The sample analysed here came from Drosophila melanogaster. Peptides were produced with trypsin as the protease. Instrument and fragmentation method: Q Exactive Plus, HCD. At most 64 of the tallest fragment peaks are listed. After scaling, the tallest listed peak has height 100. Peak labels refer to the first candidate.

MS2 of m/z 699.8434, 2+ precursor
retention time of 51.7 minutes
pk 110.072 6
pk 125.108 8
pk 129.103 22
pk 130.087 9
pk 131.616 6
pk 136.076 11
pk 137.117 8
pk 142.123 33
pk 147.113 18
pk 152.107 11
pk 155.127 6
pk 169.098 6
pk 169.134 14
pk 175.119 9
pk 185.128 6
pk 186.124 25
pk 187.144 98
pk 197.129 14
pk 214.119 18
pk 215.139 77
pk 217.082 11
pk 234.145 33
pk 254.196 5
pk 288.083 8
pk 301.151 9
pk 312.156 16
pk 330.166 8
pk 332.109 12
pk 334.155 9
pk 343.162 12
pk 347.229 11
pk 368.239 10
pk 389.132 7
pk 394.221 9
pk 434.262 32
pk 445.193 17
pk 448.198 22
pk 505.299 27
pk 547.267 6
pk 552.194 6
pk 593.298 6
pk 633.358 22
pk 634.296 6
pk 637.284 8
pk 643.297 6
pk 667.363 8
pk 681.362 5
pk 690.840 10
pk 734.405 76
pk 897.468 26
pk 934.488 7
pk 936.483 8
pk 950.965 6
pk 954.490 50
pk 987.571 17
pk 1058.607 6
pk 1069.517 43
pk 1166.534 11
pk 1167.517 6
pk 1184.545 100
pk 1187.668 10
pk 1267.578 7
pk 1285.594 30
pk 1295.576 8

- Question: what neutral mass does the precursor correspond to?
  1397.672 Da, which is the difference m/z − 1.00728 multiplied by 2.

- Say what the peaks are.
  129.103  y1-H2O
130.087  y1-NH3
136.076  immonium Y
147.113  y1
187.144  a2
197.129  b2-H2O
215.139  b2
217.082  TD internal
234.145  y2
288.083  DDG internal
301.151  TQA internal
312.156  b3-H2O
330.166  b3
332.109  TDD internal
347.229  y3
389.132  TDDG internal
434.262  y4
445.193  b4
505.299  y5
633.358  y6
634.296  y12-H2O²⁺
643.297  y12²⁺
690.840  parent-H2O²⁺
734.405  y7
897.468  y8
936.483  y9-H2O
954.490  y9
1069.517  y10
1166.534  y11-H2O
1167.517  y11-NH3
1184.545  y11
1267.578  y12-H2O
1285.594  y12

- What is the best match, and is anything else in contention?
  LTDDGYTQASLSK (0.99)

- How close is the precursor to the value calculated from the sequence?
  Compared with the calculated m/z (699.8410), the error amounts to +3.4 ppm.